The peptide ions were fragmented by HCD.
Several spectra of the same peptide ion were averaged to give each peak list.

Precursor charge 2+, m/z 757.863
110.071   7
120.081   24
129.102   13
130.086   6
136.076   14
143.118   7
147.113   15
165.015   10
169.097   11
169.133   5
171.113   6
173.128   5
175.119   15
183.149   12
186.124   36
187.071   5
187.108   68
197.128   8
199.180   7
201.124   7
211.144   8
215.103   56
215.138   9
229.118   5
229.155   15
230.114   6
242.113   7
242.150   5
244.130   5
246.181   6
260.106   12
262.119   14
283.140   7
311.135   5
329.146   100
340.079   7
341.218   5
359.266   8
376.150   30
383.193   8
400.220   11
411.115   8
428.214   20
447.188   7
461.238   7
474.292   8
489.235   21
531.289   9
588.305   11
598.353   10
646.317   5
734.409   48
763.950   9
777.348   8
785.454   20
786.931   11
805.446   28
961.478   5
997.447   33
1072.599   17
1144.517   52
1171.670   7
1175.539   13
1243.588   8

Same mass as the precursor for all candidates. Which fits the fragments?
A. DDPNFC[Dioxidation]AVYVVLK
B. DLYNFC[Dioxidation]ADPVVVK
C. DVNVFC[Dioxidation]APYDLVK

DVNVFC[Dioxidation]APYDLVK (C). The matched b and y ions number 2 for A, 3 for B and 9 for C.

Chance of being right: 99%
Annotated peaks:
- 120.081: imm(F)
- 129.102: y1-H2O
- 130.086: y1-NH3
- 136.076: imm(Y)
- 147.113: y1
- 169.097: int AP
- 187.108: a2
- 201.124: int DL-CO
- 215.103: b2
- 229.118: int DL
- 229.155: y2-NH3
- 246.181: y2
- 311.135: b3-H2O
- 329.146: b3
- 359.266: y3
- 376.150: int PYD
- 400.220: a4
- 428.214: b4
- 447.188: int APYD
- 474.292: y4
- 489.235: int PYDL
- 588.305: int PYDLV
- 734.409: y6
- 805.446: y7